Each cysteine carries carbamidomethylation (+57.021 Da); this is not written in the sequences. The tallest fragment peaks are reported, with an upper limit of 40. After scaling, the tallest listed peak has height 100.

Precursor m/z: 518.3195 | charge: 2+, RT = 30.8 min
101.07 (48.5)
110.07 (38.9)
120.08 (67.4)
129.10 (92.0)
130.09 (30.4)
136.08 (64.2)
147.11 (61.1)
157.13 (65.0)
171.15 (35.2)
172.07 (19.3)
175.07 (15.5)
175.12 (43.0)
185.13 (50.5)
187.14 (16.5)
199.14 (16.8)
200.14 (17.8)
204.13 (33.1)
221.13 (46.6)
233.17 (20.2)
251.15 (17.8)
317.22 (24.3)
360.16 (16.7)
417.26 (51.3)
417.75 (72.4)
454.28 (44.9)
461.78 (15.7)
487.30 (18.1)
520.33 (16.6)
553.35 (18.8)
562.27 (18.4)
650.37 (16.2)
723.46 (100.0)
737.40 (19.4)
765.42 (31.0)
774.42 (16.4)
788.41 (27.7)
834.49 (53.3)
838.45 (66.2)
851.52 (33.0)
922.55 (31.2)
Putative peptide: LAQGLVHLGK 0.99
Precursor mass error: +0.8 ppm
Share of listed intensity explained: 56%
Backbone bonds with an ion: 8 of 9
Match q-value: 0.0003
Interpreted peaks:
* 723.46 = y7
* 129.10 = y1-18
* 417.75 = y8-17^2+
* 157.13 = a2
* 147.11 = y1
* 834.49 = y8-17
* 185.13 = b2
* 101.07 = imm(Q)
* 454.28 = y4
* 110.07 = imm(H)
* 204.13 = y2
* 851.52 = y8
* 922.55 = y9
* 130.09 = y1-17
* 317.22 = y3
* 553.35 = y5
* 251.15 = HL internal
* 461.78 = y9^2+

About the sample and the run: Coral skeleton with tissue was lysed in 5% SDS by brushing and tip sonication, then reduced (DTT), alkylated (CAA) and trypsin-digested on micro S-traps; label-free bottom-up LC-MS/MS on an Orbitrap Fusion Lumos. Recorded for this sample: organism: Dichocoenia stokesii; material: coral nubbin (tissue with skeleton). Cleaved with trypsin. MS instrument: Orbitrap Fusion Lumos.